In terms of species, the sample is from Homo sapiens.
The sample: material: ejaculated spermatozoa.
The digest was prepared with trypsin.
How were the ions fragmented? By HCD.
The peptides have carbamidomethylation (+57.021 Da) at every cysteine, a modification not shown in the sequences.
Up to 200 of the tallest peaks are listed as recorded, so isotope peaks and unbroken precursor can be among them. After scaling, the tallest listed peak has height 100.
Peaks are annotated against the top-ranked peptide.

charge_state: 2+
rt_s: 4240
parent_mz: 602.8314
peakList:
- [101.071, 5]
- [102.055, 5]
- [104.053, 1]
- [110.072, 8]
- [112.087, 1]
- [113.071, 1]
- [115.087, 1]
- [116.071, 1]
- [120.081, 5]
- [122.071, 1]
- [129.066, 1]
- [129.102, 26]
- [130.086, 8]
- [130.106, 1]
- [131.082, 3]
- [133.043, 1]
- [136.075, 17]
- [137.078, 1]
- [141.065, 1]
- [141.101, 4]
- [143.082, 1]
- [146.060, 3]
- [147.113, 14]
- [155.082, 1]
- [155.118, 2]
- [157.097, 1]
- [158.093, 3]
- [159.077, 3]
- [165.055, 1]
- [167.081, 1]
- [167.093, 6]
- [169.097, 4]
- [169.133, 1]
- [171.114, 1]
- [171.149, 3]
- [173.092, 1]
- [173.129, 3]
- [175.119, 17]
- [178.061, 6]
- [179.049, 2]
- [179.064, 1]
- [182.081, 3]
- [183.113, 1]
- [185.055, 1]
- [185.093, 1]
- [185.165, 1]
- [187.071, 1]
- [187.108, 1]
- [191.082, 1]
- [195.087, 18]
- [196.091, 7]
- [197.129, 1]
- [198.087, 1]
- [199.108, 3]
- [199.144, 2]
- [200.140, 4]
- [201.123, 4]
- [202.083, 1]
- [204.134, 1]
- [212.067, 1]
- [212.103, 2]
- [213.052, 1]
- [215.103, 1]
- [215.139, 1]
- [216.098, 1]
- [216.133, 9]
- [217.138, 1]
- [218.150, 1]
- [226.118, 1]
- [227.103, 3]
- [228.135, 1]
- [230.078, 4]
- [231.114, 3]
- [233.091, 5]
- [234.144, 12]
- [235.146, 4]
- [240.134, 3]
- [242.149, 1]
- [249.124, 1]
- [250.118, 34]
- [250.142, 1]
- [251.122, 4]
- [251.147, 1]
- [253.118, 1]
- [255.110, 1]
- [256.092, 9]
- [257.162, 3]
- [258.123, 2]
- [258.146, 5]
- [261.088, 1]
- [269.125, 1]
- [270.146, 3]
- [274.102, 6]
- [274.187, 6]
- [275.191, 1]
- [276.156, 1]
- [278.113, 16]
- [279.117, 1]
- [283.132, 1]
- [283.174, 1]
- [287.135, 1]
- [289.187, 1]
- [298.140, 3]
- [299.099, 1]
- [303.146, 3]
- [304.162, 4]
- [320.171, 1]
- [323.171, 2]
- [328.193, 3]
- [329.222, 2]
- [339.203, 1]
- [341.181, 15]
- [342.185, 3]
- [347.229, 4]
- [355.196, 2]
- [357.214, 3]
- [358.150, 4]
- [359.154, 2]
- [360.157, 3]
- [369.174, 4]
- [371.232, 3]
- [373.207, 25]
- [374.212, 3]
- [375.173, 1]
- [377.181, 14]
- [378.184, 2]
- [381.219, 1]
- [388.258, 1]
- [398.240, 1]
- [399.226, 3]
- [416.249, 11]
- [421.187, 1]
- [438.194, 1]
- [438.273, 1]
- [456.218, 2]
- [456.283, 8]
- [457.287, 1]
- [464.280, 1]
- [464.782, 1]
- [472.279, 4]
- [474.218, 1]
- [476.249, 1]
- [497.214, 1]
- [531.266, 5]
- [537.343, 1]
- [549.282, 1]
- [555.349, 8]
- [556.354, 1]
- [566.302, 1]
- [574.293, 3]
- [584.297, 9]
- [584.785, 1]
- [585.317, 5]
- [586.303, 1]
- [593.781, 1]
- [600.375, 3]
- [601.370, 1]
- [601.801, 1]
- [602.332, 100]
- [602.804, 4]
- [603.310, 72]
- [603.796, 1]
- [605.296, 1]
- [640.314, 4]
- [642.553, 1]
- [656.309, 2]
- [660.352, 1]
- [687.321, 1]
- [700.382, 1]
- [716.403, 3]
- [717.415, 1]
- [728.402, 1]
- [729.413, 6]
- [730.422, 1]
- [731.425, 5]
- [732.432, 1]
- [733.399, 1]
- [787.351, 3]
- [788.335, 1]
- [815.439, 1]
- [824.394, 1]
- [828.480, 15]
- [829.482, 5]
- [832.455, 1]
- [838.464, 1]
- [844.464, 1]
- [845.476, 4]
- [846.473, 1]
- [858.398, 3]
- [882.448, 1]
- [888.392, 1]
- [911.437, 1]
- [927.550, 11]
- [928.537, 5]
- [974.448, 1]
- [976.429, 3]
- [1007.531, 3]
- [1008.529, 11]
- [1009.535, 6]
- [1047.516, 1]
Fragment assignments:
147.113  y1 +K
276.156  y2 +E
373.207  y3 +P
472.279  y4 +V
600.375  y5 +K
729.413  y6 +E
828.480  y7 +V
927.550  y8 +V
464.280  y8++
278.113  b2 +NY
377.181  b3 +V
476.249  b4 +V
605.296  b5 +E
832.455  b7 +KV
129.102  y1-H2O
130.086  y1-NH3
258.146  y2-H2O
355.196  y3-H2O
261.088  b2-NH3
360.157  b3-NH3
250.118  a2
339.203  int. VEK-H2O
357.214  int. VEK
456.283  int. VVEK
102.055  immonium E
136.075  immonium Y
130.106  y1-H2O isotope
137.078  immonium Y isotope
251.122  a2 isotope
279.117  b2 isotope
374.212  y3 isotope
378.184  b3 isotope
457.287  int. VVEK isotope
464.782  y8++ isotope
730.422  y6 isotope
829.482  y7 isotope
Top candidate: NYVVEKVPEK
Confidence in the match: 99%
Mods: none; Precursor error: -1.4 ppm; Bond coverage: 8 of 9; From protein: L-amino-acid oxidase (IL4I1, Q96RQ9); Measured neutral mass: 1203.648 Da